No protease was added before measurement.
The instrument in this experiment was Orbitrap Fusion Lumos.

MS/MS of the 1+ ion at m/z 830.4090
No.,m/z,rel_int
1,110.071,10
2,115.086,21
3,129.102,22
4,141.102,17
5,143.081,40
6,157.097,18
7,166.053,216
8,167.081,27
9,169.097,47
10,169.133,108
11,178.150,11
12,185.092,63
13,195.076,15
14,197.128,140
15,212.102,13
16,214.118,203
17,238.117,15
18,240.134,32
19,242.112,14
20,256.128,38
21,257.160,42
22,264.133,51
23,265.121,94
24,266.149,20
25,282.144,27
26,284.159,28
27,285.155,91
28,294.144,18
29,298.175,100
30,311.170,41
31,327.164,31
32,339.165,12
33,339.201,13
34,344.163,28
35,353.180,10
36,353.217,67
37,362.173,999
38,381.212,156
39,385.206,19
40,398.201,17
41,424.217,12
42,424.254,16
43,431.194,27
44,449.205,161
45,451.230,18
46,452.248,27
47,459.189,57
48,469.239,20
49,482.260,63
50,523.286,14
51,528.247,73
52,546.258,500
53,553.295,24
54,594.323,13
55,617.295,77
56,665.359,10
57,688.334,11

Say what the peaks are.
- y3, 362.173
- y5, 546.258
- y1, 166.053
- b3, 214.118
- y4, 449.205
- int. PSPV, 381.212
- int. PV, 197.128
- int. PV-CO, 169.133
- y3-CH4SO, 298.175
- y2, 265.121
- b4, 285.155
- y6, 617.295
- y5-H2O, 528.247
- int. PS, 185.092
- y5-CH4SO, 482.260
- int. PSP-H2O, 264.133
- int. AP, 169.097
- a4, 257.160
- int. AAAP, 311.170
- b2, 143.081
- int. APS, 256.128
- int. AAP, 240.134
- int. AAPS, 327.164
- int. SPV, 284.159
- y3-H2O, 344.163
- int. PSP, 282.144
- int. PS-H2O, 167.081
- y4-H2O, 431.194
- y6-CH4SO, 553.295
- a2, 115.086
- int. SPV-H2O, 266.149
- b6, 469.239
- y4-CH4SO, 385.206
- b6-H2O, 451.230
- int. PS-CO, 157.097
- int. AP-CO, 141.102
- int. APS-H2O, 238.117
- y7, 688.334
- b8, 665.359
- int. APSP, 353.180

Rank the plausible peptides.
AAAAPSPVM[Oxidation]
Confidence in the match: 0.99